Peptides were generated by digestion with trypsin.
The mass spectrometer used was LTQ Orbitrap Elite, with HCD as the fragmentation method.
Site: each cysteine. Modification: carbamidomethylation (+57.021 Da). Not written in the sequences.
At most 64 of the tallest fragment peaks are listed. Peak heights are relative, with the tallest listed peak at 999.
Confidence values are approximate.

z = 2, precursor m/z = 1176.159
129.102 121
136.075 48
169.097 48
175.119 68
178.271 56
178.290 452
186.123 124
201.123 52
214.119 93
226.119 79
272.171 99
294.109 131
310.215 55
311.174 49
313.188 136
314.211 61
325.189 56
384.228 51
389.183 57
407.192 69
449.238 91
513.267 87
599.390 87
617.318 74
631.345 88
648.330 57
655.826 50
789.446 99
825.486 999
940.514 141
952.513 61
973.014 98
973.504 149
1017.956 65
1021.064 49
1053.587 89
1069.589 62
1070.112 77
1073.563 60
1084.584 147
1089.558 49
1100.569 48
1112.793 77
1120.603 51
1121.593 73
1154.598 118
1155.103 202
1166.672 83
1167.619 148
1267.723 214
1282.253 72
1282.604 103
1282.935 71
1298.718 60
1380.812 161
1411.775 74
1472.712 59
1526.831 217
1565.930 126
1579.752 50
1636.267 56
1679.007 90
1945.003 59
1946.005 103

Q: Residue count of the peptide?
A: Residues: 21.

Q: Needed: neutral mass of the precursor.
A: Computed: 2350.303 Da. Method: (m/z − 1.00728) × 2.

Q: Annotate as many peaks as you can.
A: y1 at 175.119; a2 at 186.123; b2 at 214.119; y2 at 272.171; b3 at 313.188; b4 at 384.228; b5 at 513.267; y5 at 599.390; y7 at 825.486; y8 at 940.514; y9 at 1053.587; y19^2+ at 1069.589; b10 at 1084.584; y10 at 1166.672; y11 at 1267.723; b12 at 1298.718; y12 at 1380.812; b13 at 1411.775; b14 at 1526.831; y14 at 1565.930; y15 at 1679.007

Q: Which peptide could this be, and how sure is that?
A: NVVAECLGKLTLIDPETLLPR - 99%

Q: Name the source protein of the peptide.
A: Cullin-associated NEDD8-dissociated protein 1 (Cand1, Q6ZQ38), residues 949 to 969.

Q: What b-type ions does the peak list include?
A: b2, b3, b4, b5, b10, b12, b13 and b14.

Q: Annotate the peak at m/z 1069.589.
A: The peak at m/z 1069.589 comes from y19^2+, that is, the last 19 residues (VAECLGKLTLIDPETLLPR), charge 2+.

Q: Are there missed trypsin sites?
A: 1 in total, after K9.